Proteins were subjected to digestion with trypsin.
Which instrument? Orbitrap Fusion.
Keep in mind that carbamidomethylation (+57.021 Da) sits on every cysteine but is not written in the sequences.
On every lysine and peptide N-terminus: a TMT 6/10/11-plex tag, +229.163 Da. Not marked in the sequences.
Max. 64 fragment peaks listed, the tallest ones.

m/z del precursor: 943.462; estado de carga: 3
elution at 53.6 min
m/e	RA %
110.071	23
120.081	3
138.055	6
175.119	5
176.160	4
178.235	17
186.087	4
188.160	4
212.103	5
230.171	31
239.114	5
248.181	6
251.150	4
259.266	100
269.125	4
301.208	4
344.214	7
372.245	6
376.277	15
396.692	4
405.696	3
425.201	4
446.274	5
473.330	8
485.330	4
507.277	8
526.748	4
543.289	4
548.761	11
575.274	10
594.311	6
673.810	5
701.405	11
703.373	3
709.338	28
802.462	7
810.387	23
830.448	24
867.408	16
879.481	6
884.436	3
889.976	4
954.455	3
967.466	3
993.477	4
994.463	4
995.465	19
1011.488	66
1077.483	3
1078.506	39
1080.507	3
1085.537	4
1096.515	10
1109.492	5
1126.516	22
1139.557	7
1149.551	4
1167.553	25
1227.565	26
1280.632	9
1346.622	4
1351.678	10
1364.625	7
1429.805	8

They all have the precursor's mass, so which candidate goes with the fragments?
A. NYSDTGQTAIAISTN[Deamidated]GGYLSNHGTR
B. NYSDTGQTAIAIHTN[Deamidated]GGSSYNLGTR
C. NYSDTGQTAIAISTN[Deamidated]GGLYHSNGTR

NYSDTGQTAIAIHTN[Deamidated]GGSSYNLGTR, candidate B.

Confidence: 99%
Fragment ions:
* 110.07 = Imm-H
* 175.12 = y1
* 186.09 = internal GQ
* 230.17 = whole tag
* 239.11 = internal HT
* 251.15 = internal IH
* 344.21 = b1
* 446.27 = y4
* 507.28 = b2
* 543.29 = y5-NH3
* 594.31 = b3
* 673.81 = y13-H2O++
* 709.34 = b4
* 810.39 = b5
* 867.41 = b6
* 967.47 = a7
* 993.48 = y10-H2O
* 994.46 = y10-NH3
* 995.47 = b7
* 1011.49 = y10
* 1078.51 = b8-H2O
* 1096.52 = b8
* 1109.49 = y11-NH3
* 1126.52 = y11
* 1139.56 = a9
* 1149.55 = b9-H2O
* 1167.55 = b9
* 1227.57 = y12
* 1280.63 = b10
* 1346.62 = y13-H2O
* 1351.68 = b11
* 1364.63 = y13